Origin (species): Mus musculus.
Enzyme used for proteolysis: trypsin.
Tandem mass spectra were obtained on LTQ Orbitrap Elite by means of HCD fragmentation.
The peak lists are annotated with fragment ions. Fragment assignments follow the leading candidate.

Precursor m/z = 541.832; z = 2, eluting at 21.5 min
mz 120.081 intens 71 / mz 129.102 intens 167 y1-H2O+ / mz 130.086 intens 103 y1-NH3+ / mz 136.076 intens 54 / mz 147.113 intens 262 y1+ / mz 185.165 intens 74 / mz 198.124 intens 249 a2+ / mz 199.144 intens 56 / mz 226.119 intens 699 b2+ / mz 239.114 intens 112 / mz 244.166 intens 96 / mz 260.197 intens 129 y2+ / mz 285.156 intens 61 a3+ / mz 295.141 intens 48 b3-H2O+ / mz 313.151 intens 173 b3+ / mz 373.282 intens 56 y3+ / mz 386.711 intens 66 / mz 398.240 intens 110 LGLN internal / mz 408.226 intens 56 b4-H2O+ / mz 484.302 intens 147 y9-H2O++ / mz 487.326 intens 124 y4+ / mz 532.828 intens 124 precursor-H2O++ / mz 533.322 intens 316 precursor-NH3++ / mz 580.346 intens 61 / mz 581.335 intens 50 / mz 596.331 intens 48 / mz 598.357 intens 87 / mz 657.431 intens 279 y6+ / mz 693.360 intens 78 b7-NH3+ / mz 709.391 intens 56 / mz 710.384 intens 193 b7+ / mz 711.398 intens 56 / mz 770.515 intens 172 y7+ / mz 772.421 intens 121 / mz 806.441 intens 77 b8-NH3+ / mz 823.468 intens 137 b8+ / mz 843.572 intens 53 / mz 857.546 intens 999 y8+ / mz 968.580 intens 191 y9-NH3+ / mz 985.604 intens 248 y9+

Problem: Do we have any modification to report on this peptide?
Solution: No, none.

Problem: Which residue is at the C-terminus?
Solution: K, that is, lysine.

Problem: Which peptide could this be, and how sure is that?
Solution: PQSLGLNLIK (prob. 99%)

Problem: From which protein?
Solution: Piwi-like protein 2 (Piwil2, Q8CDG1), residues 221 to 230.

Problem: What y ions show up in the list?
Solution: y1, y2, y3, y4, y6, y7, y8 and y9.

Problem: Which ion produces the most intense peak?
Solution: m/z 857.546 is due to y8+, that is, the last 8 residues (SLGLNLIK), charge 1+.